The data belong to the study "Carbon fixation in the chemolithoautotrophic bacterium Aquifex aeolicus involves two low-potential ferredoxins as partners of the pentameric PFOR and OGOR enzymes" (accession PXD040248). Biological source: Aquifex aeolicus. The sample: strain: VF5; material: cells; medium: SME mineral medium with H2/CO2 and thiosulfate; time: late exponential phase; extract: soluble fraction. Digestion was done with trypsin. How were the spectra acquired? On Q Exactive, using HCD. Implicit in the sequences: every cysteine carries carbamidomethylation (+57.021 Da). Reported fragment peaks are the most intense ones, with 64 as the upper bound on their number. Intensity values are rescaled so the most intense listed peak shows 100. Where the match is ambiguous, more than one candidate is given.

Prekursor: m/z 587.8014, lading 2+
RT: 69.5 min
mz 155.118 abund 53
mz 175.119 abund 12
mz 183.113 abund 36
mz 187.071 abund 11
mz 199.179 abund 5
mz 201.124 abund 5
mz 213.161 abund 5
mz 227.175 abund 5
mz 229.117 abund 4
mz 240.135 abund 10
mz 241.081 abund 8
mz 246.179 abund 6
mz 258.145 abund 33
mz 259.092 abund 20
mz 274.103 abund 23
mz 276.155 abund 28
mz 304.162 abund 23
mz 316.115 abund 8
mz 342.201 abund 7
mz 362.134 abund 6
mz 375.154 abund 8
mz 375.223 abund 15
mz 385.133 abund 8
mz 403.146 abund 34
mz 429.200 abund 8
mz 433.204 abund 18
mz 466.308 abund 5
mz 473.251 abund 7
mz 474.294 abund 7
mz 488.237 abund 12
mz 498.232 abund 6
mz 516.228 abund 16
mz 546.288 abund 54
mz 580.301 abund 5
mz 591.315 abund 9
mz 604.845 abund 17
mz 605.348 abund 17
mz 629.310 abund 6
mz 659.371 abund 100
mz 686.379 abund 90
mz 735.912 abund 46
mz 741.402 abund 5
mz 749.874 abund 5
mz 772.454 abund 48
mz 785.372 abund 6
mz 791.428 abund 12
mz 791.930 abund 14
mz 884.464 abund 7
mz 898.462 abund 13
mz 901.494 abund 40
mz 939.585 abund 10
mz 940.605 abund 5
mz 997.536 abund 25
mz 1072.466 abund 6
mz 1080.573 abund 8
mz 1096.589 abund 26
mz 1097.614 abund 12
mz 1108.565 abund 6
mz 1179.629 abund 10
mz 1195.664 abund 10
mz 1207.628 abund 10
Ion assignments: y5 (659.371); y4 (546.288); y6 (772.454); y7 (901.494); b4 (403.146); y2 (304.162); b3 (274.103); y3 (433.204); b5 (516.228); a5 (488.237); y1 (175.119); b4-H2O (385.133); internal GEE (316.115); internal GEEI (429.200); y7-NH3 (884.464); b6 (629.310)
Ranked matches:
1. SGEEIIIEER (99%)
Mods: none
Elemental formula: C49H83N13O20
Share of listed intensity explained: 39%
Cleavages seen: 7 of 9
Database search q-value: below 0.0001
Organism: Aquifex aeolicus
Precursor neutral mass: 1173.588 Da